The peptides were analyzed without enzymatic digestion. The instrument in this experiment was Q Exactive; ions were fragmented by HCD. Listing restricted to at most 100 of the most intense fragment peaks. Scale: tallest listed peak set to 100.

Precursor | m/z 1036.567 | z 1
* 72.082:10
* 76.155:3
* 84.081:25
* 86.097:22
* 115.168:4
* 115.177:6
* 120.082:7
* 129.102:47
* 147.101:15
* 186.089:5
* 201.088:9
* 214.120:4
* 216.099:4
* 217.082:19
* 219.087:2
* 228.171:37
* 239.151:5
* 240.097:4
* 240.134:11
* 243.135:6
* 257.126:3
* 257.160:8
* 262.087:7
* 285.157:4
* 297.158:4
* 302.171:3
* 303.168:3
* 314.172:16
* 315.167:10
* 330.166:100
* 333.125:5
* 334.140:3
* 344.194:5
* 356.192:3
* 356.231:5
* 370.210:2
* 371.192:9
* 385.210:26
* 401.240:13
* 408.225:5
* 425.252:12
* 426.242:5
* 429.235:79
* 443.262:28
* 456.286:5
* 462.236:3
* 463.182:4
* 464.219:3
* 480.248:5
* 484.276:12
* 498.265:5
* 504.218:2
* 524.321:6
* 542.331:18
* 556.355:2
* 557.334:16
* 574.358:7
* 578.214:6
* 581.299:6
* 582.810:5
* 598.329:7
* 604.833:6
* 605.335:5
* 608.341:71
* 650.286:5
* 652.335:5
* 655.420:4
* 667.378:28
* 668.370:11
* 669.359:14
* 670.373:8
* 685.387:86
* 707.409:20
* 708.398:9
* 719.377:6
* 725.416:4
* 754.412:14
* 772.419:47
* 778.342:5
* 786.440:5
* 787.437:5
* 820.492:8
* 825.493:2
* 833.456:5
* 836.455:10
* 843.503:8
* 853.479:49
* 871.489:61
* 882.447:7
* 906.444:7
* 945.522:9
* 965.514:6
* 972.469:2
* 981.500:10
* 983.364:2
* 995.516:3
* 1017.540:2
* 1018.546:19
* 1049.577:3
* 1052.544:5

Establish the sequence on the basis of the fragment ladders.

The uncharged mass of the precursor at m/z 1036.567 (1+) is 1035.560 Da.

Starting from water plus a proton (19.018), the y series reads from the C-terminus:
y? 480.248: +461.230 = an unassigned stretch
y? 608.341: +128.093 = K
y? 707.409: +99.068 = V
y? 820.492: +113.083 = L/I
The gap from the last y ion to the whole peptide (MH+) is 216.08, which corresponds to perhaps C + L/I, or D + T, or E + S (order unknown)

b ladder, starting at 1.007 for a proton, read from the N-terminus:
b2 217.082: +216.075 = perhaps C + L/I, or D + T, or E + S (order unknown)
b3 330.166: +113.084 = L/I
b4 429.235: +99.069 = V
b5 557.334: +128.099 = K
b6 685.387: +128.053 = Q
b7 772.419: +87.032 = S
b8 871.489: +99.070 = V
Going from the last b ion to the whole peptide (MH+ minus water): 147.07 = F

Partial sequence: <gap 216.075>LVKQSVF. Mass does not tell L from I, so L stands for either.

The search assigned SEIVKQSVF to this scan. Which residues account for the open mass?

SE accounts for the 216.075 gap (calc. 216.075).
Whole peptide: calculated 1035.560 Da, measured 1035.560.

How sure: confident
Peak assignments: 72.082: imm V, 84.081: imm K-NH3, 86.097: imm L/I, 120.082: imm F, 216.099: internal-QS, 217.082: b2, 228.171: internal-VK, 243.135: internal-EI, 257.160: internal-KQ, 297.158: internal-QSV-H2O, 302.171: a3, 315.167: internal-QSV, 330.166: b3, 344.194: internal-KQS, 356.231: internal-VKQ, 401.240: a4, 429.235: b4, 443.262: internal-VKQS, 462.236: y4-H2O, 480.248: y4, 557.334: b5, 608.341: y5, 667.378: b6-H2O, 685.387: b6, 707.409: y6, 754.412: b7-H2O, 772.419: b7, 820.492: y7, 853.479: b8-H2O, 871.489: b8